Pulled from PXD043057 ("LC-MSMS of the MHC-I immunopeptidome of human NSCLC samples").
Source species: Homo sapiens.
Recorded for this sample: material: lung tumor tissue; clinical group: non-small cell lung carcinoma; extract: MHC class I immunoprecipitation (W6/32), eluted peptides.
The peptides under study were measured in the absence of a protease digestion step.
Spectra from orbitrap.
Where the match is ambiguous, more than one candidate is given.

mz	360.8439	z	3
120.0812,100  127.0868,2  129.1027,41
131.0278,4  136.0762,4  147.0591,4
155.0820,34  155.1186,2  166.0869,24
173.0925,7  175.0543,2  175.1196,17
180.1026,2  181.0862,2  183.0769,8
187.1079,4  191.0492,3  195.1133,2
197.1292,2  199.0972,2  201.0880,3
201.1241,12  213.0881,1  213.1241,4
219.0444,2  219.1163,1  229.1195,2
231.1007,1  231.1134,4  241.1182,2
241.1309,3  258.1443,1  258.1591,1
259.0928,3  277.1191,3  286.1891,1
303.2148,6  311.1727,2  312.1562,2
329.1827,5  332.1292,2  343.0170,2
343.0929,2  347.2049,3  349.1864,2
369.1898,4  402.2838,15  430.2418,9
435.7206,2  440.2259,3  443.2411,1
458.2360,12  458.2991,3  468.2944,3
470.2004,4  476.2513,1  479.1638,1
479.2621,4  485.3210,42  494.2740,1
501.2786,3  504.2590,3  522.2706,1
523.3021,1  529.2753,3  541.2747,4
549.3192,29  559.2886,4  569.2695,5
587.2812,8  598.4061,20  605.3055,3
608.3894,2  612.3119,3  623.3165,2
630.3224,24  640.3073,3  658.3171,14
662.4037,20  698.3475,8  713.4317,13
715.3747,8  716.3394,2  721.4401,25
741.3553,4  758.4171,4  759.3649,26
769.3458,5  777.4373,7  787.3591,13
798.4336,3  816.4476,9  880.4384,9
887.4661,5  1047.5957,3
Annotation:
175.1196 y1 +R
303.2148 y2 +K
402.2838 y3 +V
549.3192 y4 +M(ox)
662.4037 y5 +I
777.4373 y6 +D
880.4384 y7 +C
201.0880 b2 +EA
286.1891 y2-17
485.3210 y4-64
598.4061 y5-64
713.4317 y6-64
816.4476 y7-64
183.0769 b2-18
173.0925 a2
Interpretation: EACDIM(ox)VKR (near certain)
Modified residues: oxidation on M6
Elemental formula: C43H77N13O15S2
Matched intensity: 28%
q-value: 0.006
Species: Homo sapiens
Observed mass: 1079.510 Da
Residues whose order the peaks leave open: E1-A2